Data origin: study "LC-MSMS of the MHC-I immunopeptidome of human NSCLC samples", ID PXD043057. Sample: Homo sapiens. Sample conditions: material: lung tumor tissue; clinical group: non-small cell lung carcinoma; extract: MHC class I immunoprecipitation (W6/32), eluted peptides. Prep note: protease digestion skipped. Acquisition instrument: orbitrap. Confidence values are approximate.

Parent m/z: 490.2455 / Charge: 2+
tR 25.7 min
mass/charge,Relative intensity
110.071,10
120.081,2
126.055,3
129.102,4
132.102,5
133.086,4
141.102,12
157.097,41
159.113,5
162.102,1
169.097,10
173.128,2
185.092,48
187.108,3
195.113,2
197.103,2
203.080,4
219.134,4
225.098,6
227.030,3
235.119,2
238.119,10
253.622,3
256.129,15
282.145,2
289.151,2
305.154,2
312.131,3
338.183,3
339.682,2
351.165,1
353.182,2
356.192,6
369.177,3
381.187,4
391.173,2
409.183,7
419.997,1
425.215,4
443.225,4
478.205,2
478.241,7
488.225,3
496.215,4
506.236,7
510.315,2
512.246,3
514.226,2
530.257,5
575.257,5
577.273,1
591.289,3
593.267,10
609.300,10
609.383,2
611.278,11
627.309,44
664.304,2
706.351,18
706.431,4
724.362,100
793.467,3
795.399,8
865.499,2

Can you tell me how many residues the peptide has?
10 residues in total.

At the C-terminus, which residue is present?
Leucine or isoleucine, L/I.

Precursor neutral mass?
A neutral mass of 978.476 Da follows from (m/z − 1.00728) × 2.

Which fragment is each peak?
mz,ion
132.102,y1+
219.134,y2+
356.192,y3+
443.225,y4+
530.257,y5+
627.309,y6+
724.362,y7+
795.399,y8+
185.092,b2+
256.129,b3+
353.182,b4+
338.183,y3-H2O+
425.215,y4-H2O+
512.246,y5-H2O+
609.300,y6-H2O+
305.154,y6-H2O++
706.351,y7-H2O+
238.119,b3-H2O+
157.097,a2+
141.102,int(PA-CO)
169.097,int(PA)
195.113,int(PP)
197.103,int(SH-CO)
225.098,int(SH)
282.145,int(PPS)
312.131,int(SSH)
369.177,int(PPSS)
409.183,int(PSSH)
496.215,int(PSSHS)
506.236,int(PPSSH)
593.267,int(PPSSHS)
110.071,imm(H)

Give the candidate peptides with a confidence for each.
1. SPAPPSSHSL	0.99

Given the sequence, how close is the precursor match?
With a calculated m/z of 490.2458, the error comes to -0.6 ppm.

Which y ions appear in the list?
y1, y2, y3, y4, y5, y6, y7 and y8.